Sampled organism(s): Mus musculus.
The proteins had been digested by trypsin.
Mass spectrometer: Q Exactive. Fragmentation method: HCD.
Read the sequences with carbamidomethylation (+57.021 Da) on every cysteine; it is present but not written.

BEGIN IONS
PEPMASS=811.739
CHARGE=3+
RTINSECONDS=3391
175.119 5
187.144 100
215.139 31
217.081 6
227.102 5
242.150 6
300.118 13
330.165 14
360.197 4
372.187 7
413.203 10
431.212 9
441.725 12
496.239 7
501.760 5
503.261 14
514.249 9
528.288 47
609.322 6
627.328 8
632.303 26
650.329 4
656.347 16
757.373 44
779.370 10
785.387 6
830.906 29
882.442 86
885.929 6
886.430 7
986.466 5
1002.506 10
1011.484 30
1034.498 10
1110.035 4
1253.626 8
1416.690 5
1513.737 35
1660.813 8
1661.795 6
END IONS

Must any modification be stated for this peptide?
Yes; a diglycine remnant of ubiquitin on K11.

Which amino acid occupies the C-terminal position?
R (arginine).

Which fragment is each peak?
  175.119 y1 +R
  360.197 y3 +GQ
  528.288 y5 +PA
  656.347 y6 +Q
  785.387 y7 +E
  882.442 y8 +P
  441.725 y8^2+
  1011.484 y9 +E
  1253.626 y10 +K[+114.0429]
  1416.690 y11 +Y
  1513.737 y12 +P
  757.373 y12^2+
  1660.813 y13 +F
  830.906 y13^2+
  1110.035 y18^2+
  215.139 b2 +TL
  330.165 b3 +D
  431.212 b4 +T
  885.929 y14-H2O^2+
  886.430 y14-NH3^2+
  413.203 b4-H2O
  514.249 b5-H2O
  187.144 a2
  217.081 internal-DT
  227.102 internal-EP
  242.150 internal-LQ
  372.187 internal-K[+114.0429]E
  503.261 internal-PYK[+114.0429]
  632.303 internal-PYK[+114.0429]E
  650.329 internal-FPYK[+114.0429]

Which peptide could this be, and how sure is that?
{"TLDTTLQFPYK[+114.0429]EPEQPAGQR": "very high"}